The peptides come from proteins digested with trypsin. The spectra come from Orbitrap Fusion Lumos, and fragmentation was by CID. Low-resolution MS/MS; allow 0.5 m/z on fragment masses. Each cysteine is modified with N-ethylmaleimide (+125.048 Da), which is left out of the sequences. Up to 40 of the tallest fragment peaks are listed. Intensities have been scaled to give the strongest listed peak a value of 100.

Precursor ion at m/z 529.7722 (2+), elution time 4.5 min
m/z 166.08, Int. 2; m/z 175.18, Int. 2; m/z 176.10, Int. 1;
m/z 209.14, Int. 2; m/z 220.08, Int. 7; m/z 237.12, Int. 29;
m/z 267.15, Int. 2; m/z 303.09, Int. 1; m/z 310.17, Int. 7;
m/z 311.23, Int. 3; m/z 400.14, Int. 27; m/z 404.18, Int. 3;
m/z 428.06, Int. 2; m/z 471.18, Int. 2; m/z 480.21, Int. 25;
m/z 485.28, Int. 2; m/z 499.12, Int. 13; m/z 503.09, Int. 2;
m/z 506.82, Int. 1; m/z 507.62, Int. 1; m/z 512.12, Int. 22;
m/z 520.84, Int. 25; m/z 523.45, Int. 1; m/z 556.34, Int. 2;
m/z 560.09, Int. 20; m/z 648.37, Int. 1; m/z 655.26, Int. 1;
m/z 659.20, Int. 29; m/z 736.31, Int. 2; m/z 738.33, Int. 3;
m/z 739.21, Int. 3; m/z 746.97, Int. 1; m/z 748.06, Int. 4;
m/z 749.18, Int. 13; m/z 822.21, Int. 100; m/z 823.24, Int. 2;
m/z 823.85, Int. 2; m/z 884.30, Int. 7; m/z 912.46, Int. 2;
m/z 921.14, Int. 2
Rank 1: VHYVGVNDR
ID confidence: high
Molecular formula: C46H71N15O14; Calculated mass: 1057.5305 Da; Precursor mass error: -0.6 ppm; Bond coverage: 7 of 8; Stretches of unproven order: N7-D8
Peak annotations: {"822.21": "y7", "237.12": "b2", "659.20": "y6", "400.14": "b3", "520.84": "precursor-H2O²⁺", "480.21": "y8²⁺", "560.09": "y5", "499.12": "b4", "884.30": "b8", "404.18": "y3", "503.09": "y4", "823.24": "y7 13C", "485.28": "y4-H2O", "209.14": "a2", "175.18": "y1", "655.26": "b6"}